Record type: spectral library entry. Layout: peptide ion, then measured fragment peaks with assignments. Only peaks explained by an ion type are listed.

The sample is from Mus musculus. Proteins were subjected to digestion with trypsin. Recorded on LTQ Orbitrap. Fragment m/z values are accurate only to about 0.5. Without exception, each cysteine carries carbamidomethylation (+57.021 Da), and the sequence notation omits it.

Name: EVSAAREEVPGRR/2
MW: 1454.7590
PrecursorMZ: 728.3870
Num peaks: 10
584.5 2 y5
719.8 100 precursor-H2O²⁺
743.5 3 b7
872.5 5 b8
873.4 2 b8 13C
971.4 3 b9
1263.6 3 b12-H2O
1264.7 3 b12-NH3
1281.6 19 b12
1282.7 10 b12 13C
Confidence: 0.99

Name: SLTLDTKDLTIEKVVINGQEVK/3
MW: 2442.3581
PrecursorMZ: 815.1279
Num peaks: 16
560.3 17 y5
674.5 31 y6
675.6 17 y6 13C
748.6 35 y20³⁺
779.6 100 b14²⁺
786.4 30 y21³⁺
787.4 71 y7
788.5 38 y7 13C
885.9 28 b16²⁺
886.6 51 y8
957.7 22 y17²⁺
985.5 57 y9
1015.0 20 y18²⁺
1071.9 22 y19²⁺
1100.1 24 b20²⁺
1330.7 28 b12
Confidence: 0.99